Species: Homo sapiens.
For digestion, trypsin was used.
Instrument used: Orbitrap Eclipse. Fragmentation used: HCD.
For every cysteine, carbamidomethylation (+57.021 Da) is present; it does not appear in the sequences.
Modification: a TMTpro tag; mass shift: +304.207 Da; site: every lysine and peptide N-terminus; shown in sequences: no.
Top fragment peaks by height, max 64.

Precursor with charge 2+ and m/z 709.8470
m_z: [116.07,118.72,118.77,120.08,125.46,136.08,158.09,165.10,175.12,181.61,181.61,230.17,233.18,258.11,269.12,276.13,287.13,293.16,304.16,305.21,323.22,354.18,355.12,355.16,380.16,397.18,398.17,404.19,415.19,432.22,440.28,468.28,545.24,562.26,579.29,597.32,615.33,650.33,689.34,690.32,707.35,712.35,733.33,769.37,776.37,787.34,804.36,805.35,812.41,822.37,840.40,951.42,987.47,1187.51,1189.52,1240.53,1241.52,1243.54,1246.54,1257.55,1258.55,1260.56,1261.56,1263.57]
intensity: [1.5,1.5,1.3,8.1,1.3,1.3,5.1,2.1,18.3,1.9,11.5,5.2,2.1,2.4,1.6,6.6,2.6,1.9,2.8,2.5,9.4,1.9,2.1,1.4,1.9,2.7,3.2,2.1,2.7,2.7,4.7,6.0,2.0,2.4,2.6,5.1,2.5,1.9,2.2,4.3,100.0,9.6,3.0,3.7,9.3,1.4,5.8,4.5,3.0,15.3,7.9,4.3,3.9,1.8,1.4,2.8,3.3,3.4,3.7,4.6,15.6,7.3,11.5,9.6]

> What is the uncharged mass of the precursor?
M = (m/z − 1.00728) × 2 = 1417.679 Da.

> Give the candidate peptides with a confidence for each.
YEN[+0.9840]GAFQER
Estimated confidence: 99%

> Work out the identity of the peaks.
120.08  imm. F
136.08  imm. Y
158.09  y1-NH3
175.12  y1
258.11  internal QE
276.13  internal FQ
287.13  y2-NH3
304.16  y2
305.21  tag ion
354.18  y6++
404.19  internal GAFQ
415.19  y3-NH3
432.22  y3
440.28  a1
468.28  b1
562.26  y4-NH3
579.29  y4
597.32  b2
650.33  y5
689.34  y6-H2O
690.32  y6-NH3
707.35  y6
712.35  b3
769.37  b4
804.36  y7-H2O
805.35  y7-NH3
812.41  a5
822.37  y7
840.40  b5
951.42  y8
987.47  b6